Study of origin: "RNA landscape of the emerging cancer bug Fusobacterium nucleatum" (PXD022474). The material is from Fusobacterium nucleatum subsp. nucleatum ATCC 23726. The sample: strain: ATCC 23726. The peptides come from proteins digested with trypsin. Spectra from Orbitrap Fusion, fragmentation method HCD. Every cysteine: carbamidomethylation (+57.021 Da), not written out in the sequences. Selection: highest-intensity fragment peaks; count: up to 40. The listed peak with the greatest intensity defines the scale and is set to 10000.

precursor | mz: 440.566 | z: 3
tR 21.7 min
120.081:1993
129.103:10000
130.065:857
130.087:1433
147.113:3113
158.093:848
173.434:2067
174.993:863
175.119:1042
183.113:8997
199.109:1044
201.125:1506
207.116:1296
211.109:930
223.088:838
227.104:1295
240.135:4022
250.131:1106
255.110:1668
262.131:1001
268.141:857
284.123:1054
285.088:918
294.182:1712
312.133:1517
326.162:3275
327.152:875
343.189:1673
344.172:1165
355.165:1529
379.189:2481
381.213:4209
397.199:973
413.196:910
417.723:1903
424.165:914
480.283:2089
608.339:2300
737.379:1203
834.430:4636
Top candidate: EVEKPEGAVSFK (99%)
Monoisotopic mass: 1318.6769 Da
Share of listed intensity explained: 46%
Bond coverage: 7 of 11
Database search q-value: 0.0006
Protein: CinA-like protein (FN1929, Q8RHR9)
Protein positions: 116-127
Taxon: Fusobacterium nucleatum
Precursor neutral mass: 1318.676 Da
Residues whose order the peaks leave open: E1-K4, G7-A8
Fragment matches: 120.081 = immonium F | 129.103 = y1-H2O | 130.087 = y1-NH3 | 147.113 = y1 | 201.125 = a2 | 211.109 = b2-H2O | 284.123 = internal-PEG | 294.182 = y2 | 381.213 = y3 | 417.723 = y8++ | 480.283 = y4 | 608.339 = y6 | 737.379 = y7 | 834.430 = y8